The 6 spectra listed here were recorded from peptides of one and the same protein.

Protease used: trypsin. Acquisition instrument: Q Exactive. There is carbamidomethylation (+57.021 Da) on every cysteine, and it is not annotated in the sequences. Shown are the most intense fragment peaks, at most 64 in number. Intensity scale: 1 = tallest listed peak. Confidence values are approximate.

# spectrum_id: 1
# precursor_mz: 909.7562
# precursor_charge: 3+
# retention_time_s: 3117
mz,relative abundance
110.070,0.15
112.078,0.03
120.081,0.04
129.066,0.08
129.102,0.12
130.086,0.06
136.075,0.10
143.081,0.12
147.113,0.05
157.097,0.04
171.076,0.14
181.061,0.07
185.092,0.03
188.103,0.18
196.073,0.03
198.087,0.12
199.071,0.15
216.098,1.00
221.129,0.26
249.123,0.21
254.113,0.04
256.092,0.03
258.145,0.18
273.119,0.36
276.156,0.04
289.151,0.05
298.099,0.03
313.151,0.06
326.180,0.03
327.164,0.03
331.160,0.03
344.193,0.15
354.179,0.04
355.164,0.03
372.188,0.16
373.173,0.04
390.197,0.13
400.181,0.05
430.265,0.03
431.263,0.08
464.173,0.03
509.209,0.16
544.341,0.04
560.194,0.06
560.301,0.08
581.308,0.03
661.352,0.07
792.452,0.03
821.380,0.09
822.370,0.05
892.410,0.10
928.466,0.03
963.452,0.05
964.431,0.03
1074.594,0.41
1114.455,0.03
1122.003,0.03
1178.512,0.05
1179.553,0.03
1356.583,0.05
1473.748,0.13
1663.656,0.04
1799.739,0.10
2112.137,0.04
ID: NTGVIGSSVIHCFDYNAACTGLNEK, secure, 99%
Peak annotations:
imm(H)	110.070
imm(F)	120.081
y1-H2O	129.102
y1-NH3	130.086
imm(Y)	136.075
internal AA	143.081
y1	147.113
internal GV	157.097
a2	188.103
b2-H2O	198.087
b2-NH3	199.071
b2	216.098
b3-NH3	256.092
y2-H2O	258.145
b3	273.119
y2	276.156
internal HC	298.099
internal GSSV	331.160
a4	344.193
b4-H2O	354.179
b4-NH3	355.164
b4	372.188
y3-NH3	373.173
y3	390.197
internal HCFD	560.194
y5	560.301
y6	661.352
y7	821.380
y8	892.410
y9	963.452
y20 2+	1122.003
y15	1799.739

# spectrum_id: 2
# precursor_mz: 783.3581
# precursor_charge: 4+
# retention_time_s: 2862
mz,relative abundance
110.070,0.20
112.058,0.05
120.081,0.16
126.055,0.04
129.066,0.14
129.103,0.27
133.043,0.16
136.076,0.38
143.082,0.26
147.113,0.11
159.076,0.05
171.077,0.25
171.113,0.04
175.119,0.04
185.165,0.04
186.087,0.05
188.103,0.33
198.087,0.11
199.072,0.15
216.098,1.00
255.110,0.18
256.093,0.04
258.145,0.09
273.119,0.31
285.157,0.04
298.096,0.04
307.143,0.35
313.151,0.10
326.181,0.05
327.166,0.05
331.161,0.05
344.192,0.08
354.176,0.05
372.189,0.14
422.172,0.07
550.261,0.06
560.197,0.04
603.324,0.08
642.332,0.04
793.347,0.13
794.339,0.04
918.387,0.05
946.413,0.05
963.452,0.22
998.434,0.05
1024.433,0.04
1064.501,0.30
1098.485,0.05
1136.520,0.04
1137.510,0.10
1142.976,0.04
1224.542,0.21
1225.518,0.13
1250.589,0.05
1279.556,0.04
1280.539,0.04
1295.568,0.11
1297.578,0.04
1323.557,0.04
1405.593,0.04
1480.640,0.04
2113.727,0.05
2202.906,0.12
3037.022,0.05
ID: NTGVIGSSVIHCFDYNAACTGLNEKDCK, secure, 99%
Peak annotations:
imm(H)	110.070
imm(F)	120.081
y1-H2O	129.103
imm(C(cam))	133.043
imm(Y)	136.076
internal AA	143.082
y1	147.113
internal TG	159.076
internal IG	171.113
internal NA	186.087
a2	188.103
b2-H2O	198.087
b2-NH3	199.072
b2	216.098
b3-H2O	255.110
b3-NH3	256.093
internal EK	258.145
b3	273.119
internal GLN	285.157
internal HC	298.096
y2	307.143
internal GSSV	331.161
a4	344.192
b4-H2O	354.176
b4	372.189
y3	422.172
y4	550.261
y6	793.347
y8-NH3	946.413
y8	963.452
y17-H2O 2+	1024.433
y9	1064.501
y10	1224.542
y11	1295.568
y23 2+	1323.557
y13	1480.640
y18	2202.906

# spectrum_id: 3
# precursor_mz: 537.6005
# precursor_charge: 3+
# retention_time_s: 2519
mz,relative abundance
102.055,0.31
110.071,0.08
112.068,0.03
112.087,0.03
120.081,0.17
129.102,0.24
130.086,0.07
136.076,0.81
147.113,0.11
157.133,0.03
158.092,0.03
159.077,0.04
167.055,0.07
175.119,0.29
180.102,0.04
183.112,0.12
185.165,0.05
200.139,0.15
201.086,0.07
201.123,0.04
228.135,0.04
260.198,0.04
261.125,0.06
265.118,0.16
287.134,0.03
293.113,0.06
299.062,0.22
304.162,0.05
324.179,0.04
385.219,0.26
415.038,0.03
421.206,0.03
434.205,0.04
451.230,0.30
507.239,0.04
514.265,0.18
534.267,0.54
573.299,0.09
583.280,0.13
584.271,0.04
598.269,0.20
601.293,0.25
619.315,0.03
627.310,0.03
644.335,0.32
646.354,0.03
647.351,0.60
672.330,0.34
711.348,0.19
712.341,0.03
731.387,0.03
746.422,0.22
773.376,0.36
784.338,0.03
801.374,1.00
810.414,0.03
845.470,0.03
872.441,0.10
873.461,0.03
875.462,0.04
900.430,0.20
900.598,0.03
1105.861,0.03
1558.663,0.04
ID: RLDESAEVIM(ox)FER, secure, 99%
Peak annotations:
imm(E)	102.055
imm(R-NH3)	112.087
imm(F)	120.081
y1-NH3	158.092
internal SA	159.077
y1	175.119
internal AE	201.086
internal IM(ox)	261.125
y2-NH3	287.134
y2	304.162
b3	385.219
y3-NH3	434.205
y3	451.230
b4	514.265
y4-CH4SO	534.267
a5	573.299
b5-H2O	583.280
b5-NH3	584.271
y4	598.269
b5	601.293
a6	644.335
y5-CH4SO	647.351
b6	672.330
y5	711.348
y6-CH4SO	746.422
a7	773.376
b7	801.374
y6	810.414
y7-CH4SO	875.462

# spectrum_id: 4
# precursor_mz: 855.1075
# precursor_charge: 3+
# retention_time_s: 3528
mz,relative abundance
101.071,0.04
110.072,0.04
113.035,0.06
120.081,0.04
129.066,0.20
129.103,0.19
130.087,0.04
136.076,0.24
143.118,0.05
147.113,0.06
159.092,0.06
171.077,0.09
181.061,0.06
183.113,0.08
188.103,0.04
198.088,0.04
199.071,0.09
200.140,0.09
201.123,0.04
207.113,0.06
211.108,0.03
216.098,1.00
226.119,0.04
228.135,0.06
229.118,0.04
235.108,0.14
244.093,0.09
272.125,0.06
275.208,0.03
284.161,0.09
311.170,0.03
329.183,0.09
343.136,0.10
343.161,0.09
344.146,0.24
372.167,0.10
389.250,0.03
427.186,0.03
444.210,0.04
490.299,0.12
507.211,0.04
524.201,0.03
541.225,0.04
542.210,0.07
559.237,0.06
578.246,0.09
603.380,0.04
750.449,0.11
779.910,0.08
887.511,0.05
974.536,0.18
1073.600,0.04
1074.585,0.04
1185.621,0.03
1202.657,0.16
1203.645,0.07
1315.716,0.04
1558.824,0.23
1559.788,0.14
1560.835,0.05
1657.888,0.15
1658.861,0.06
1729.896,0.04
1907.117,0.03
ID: TNIDDIYAVGDAIEVSHFITNKK, secure, 99%
Peak annotations:
imm(H)	110.072
imm(F)	120.081
y1-H2O	129.103
y1-NH3	130.087
imm(Y)	136.076
y1	147.113
a2	188.103
b2-H2O	198.088
b2-NH3	199.071
internal NI-CO	200.140
internal ID-CO	201.123
internal YA-CO	207.113
b2	216.098
internal NI	228.135
internal ID	229.118
internal YA	235.108
internal GDA	244.093
internal VGD	272.125
y2	275.208
b3-H2O	311.170
b3	329.183
internal NID	343.161
internal IDD	344.146
internal SHF	372.167
y3	389.250
b4-NH3	427.186
b4	444.210
y4	490.299
internal DDIY	507.211
b5-H2O	541.225
b5-NH3	542.210
b5	559.237
y5	603.380
y6	750.449
y14 2+	779.910
y7	887.511
y8	974.536
y9	1073.600
y10-NH3	1185.621
y10	1202.657
y11	1315.716
y14	1558.824
y15	1657.888

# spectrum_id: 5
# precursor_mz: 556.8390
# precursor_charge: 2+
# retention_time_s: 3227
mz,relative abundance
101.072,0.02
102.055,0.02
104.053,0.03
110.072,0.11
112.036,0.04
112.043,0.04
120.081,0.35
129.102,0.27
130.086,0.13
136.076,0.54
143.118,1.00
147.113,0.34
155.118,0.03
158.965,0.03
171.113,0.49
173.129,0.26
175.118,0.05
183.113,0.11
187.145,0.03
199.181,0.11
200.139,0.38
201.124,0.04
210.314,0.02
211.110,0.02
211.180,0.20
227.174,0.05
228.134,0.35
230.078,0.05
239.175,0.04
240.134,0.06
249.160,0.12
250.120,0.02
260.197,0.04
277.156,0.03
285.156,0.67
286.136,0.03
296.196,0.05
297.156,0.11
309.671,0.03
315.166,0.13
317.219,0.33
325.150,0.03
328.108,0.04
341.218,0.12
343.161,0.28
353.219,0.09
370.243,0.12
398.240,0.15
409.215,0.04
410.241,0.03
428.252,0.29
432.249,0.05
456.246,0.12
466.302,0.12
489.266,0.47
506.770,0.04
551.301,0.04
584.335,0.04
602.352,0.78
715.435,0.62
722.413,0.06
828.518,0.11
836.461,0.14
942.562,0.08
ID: GLNLILGDGIK, secure, 99%
Peak annotations:
y1-H2O	129.102
y1-NH3	130.086
a2	143.118
y1	147.113
b2	171.113
internal LI-CO	199.181
internal LN-CO	200.139
internal LI	227.174
internal LN	228.134
internal GDG	230.078
y2	260.197
b3	285.156
y3	317.219
internal LNL	341.218
internal LGDG	343.161
a4	370.243
b4	398.240
y4	432.249
y5	489.266
y6-H2O	584.335
y6	602.352
y7	715.435
y8	828.518
y9	942.562

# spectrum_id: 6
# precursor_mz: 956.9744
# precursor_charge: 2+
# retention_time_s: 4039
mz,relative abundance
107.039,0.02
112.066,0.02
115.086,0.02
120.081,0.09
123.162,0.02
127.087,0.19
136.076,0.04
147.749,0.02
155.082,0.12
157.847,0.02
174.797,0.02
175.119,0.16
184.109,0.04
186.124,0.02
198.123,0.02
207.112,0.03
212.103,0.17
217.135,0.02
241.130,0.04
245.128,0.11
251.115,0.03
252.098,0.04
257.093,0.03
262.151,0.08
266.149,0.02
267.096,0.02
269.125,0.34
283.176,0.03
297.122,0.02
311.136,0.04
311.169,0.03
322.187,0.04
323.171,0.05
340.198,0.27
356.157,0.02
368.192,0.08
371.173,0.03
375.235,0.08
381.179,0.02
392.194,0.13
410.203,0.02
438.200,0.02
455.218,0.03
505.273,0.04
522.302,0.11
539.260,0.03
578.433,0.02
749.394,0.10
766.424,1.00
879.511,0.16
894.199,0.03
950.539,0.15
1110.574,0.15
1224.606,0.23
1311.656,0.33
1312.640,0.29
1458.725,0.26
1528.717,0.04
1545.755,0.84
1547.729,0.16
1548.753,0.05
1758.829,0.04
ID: GPNVSFSNCALPFFLSR, secure, 99%
Peak annotations:
imm(F)	120.081
a2	127.087
b2	155.082
y1	175.119
internal PN-CO	184.109
internal PN	212.103
a3	241.130
y2-NH3	245.128
b3-H2O	251.115
b3-NH3	252.098
y2	262.151
b3	269.125
internal PNV	311.169
a4	340.198
b4	368.192
y3	375.235
internal PFF	392.194
b5-NH3	438.200
b5	455.218
y4-NH3	505.273
y4	522.302
y6-NH3	749.394
y6	766.424
y7	879.511
y8	950.539
y9	1110.574
y10	1224.606
y11	1311.656
y12	1458.725
y13-NH3	1528.717
y13	1545.755

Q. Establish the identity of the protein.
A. Coenzyme A disulfide reductase (TPE_2679, S6A585, Treponema pedis).

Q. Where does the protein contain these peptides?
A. RLDESAEVIMFER (23-35), GPNVSFSNCALPFFLSR (36-52), GLNLILGDGIK (208-218), TNIDDIYAVGDAIEVSHFITNKK (272-294), NTGVIGSSVIHCFDYNAACTGLNEK (321-345), NTGVIGSSVIHCFDYNAACTGLNEKDCK (321-348).

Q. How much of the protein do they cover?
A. They cover 92 of 565 residues (16%).